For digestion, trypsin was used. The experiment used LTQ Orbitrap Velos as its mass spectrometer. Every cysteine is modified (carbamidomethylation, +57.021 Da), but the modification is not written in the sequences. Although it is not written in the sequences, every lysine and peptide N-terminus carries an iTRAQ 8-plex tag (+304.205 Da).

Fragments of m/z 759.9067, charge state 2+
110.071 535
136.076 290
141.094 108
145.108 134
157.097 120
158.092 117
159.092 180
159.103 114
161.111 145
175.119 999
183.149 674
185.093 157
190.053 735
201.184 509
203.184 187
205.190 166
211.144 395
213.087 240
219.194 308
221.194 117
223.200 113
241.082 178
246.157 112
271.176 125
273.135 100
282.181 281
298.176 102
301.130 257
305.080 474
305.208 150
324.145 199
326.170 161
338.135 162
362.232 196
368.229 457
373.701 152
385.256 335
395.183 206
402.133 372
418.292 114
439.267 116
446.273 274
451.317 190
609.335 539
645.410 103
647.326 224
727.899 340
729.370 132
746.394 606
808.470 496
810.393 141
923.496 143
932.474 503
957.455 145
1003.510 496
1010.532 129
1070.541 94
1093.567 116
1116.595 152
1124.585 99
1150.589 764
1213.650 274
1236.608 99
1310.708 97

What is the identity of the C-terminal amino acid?
Arginine, R.

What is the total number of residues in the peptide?
Peptide length = 10 residues.

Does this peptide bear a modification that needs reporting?
Yes. Modification entry: oxidation on M2.

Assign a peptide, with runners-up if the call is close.
GM[+15.9949]SDYFLPLR, 90%

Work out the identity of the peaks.
imm Y 136.076 | y1-NH3+ 158.092 | y1+ 175.119 | y2-NH3+ 271.176 | b1+ 362.232 | y3-NH3+ 368.229 | y3+ 385.256 | y5+ 645.410 | b4-CH4SO+ 647.326 | precursor-CH4SO++ 727.899 | y6+ 808.470 | b5-CH4SO+ 810.393 | y7+ 923.496 | y8+ 1010.532 | b7-CH4SO+ 1070.541 | y9-CH4SO+ 1093.567